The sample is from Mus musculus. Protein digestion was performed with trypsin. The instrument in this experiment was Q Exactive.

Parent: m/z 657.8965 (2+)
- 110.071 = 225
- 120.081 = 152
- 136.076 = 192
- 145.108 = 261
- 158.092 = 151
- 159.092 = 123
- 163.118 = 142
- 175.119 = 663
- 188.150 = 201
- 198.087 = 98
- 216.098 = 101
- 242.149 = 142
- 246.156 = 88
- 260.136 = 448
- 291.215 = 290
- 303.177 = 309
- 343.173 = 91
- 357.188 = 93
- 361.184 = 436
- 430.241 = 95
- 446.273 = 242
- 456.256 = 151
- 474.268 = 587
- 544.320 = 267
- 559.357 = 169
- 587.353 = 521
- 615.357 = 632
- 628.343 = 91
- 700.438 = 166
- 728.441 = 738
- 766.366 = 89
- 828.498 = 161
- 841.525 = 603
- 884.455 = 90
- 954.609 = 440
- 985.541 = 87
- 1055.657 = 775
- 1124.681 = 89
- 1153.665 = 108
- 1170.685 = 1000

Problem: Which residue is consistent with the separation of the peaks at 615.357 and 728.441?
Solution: Measured gap 113.084 versus residue mass 113.084: a match to leucine or isoleucine (L/I).

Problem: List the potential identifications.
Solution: [+144.1021]-N[+0.9840]TLLIAGLQAR, probability 0.99

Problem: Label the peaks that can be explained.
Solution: 145.108 tag ion; 158.092 y1-NH3; 175.119 y1; 242.149 int LQ; 246.156 y2; 260.136 b1; 343.173 b2-H2O; 357.188 y3-NH3; 361.184 b2; 446.273 a3; 456.256 b3-H2O; 474.268 b3; 544.320 y5; 559.357 a4; 587.353 b4; 615.357 y6; 700.438 b5; 728.441 y7; 828.498 b7; 841.525 y8; 954.609 y9; 1055.657 y10

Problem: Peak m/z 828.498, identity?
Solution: The identity of the m/z 828.498 peak is b7: the first 7 residues (NTLLIAG), charge 1+.

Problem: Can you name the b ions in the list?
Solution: b1, b2, b3, b4, b5 and b7.

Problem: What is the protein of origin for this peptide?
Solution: Dolichyl-diphosphooligosaccharide--protein glycosyltransferase 48 kDa subunit (Ddost, O54734), residues 225 to 235.

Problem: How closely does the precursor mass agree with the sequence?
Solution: Theoretical m/z = 657.8967, thus error = -0.3 ppm.